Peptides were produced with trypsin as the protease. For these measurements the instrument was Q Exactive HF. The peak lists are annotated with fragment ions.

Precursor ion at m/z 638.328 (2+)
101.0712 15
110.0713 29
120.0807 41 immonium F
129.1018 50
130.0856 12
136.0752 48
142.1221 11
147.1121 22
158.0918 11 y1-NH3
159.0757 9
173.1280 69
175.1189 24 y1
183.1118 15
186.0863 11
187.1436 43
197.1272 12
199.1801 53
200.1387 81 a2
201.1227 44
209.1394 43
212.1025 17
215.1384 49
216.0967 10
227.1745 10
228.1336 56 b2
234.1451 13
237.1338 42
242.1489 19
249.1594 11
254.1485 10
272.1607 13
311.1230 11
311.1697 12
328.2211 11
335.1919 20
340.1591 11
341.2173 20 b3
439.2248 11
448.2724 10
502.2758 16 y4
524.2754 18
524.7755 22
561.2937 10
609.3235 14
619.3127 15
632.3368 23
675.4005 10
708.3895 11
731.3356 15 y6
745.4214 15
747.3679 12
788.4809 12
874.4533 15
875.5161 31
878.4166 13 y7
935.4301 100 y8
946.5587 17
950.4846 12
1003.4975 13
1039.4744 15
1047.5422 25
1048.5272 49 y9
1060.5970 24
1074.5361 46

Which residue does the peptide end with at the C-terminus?
Residue: arginine (R).

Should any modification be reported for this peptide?
The answer is no.

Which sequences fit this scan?
NLIGFNDVNNR
Confidence: 99%
Another precursor seems to contribute: LTNASLNLISTK (2+, m/z 637.87): y1 147.11, b2 215.14, y3 335.19, y4 448.27, y6 675.40, y7 788.48, y8 875.52, y9 946.56, y10 1060.60